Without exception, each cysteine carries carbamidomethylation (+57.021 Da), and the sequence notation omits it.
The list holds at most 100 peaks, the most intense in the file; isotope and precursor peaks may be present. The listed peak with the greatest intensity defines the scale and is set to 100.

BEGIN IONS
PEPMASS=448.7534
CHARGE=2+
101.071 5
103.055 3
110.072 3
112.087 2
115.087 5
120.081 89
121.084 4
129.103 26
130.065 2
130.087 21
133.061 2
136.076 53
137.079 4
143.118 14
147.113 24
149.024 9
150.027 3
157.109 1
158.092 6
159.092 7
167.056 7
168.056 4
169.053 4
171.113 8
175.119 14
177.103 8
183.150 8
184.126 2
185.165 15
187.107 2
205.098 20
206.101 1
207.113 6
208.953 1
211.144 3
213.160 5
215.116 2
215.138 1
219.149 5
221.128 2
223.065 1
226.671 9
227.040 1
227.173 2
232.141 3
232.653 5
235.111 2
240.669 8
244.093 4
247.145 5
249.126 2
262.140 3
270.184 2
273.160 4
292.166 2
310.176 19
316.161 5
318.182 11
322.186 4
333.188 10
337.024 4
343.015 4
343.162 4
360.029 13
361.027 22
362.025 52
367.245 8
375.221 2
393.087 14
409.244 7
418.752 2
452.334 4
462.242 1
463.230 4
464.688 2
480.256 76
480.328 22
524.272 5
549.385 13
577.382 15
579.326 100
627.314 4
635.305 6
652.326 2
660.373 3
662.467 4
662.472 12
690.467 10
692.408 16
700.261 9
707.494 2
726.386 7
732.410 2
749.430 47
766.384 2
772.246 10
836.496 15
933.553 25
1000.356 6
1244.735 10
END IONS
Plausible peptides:
#1 FGIVFTGR (prob. 0.99)
Modified residues: none | Elemental formula: C43H65N11O10 | Matched intensity: 40% | Source protein: Uncharacterized protein (Tb11.01.2550, Q383K1) | Location: 272-279 | Measured neutral mass: 895.492 Da
Peak labels: 175.119 y1+, 232.141 y2+, 333.188 y3+, 480.256 y4+, 579.326 y5+, 692.408 y6+, 749.430 y7+, 375.221 y7++, 205.098 b2+, 318.182 b3+, 157.109 y1-H2O+, 158.092 y1-NH3+, 215.116 y2-NH3+, 316.161 y3-NH3+, 462.242 y4-H2O+, 463.230 y4-NH3+, 732.410 y7-NH3+, 177.103 a2+, 270.184 internal-GIV, 112.087 Imm-R-NH3, 120.081 Imm-F, 121.084 Imm-F iso1, 206.101 b2+ iso1

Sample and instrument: Source organism: Trypanosoma brucei. The study asks which proteins lie close to the flagellar tip protein CARP3, which is needed for social motility and tsetse fly salivary gland colonization in Trypanosoma brucei. Sample details: material: cells; time: bloodstream form. The proteins had been digested by trypsin. The peptides were measured on Q Exactive. Fragments with a clear isotope pattern were recalculated as singly charged ions.